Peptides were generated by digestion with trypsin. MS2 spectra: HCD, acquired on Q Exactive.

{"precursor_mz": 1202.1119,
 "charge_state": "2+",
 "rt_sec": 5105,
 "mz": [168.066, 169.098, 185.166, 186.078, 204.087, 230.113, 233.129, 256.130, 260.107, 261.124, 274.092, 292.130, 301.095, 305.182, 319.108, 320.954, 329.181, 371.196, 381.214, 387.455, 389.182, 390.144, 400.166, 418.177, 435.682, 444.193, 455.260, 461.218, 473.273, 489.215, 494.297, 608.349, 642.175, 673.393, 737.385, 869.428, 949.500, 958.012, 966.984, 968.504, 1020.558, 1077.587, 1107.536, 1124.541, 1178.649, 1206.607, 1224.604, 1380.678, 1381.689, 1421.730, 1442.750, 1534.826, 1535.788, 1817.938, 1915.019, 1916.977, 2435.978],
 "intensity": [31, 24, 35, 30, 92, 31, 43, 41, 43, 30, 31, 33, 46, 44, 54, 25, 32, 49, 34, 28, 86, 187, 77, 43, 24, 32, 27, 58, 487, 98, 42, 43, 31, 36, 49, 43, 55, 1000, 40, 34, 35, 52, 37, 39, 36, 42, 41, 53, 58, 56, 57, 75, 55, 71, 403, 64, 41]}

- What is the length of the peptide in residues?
  Number of residues: 24.

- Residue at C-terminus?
  Lysine, symbol K.

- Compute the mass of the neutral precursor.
  With 1.00728 as the proton mass, (m/z − 1.00728) × 2 = 2402.209 Da.

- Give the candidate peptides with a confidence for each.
  VC(cam)SAAPPSVLNETGFSLTVPASAK
How sure: 99%
Other possibilities: nothing close

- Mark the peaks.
  169.098 -> internal AP | 230.113 -> internal SAA | 256.130 -> internal PAS | 260.107 -> b2 | 292.130 -> internal GFS | 301.095 -> internal C(cam)SA-H2O | 305.182 -> y3 | 319.108 -> internal C(cam)SA | 381.214 -> internal PPSV | 390.144 -> internal C(cam)SAA | 400.166 -> b4-H2O | 418.177 -> b4 | 455.260 -> y5-H2O | 461.218 -> a5 | 473.273 -> y5 | 489.215 -> b5 | 494.297 -> internal PPSVL | 673.393 -> y7 | 869.428 -> b9 | 949.500 -> y19-NH3^2 | 958.012 -> y19^2 | 1020.558 -> y10 | 1077.587 -> y11 | 1178.649 -> y12 | 1421.730 -> y14 | 1534.826 -> y15 | 1915.019 -> y19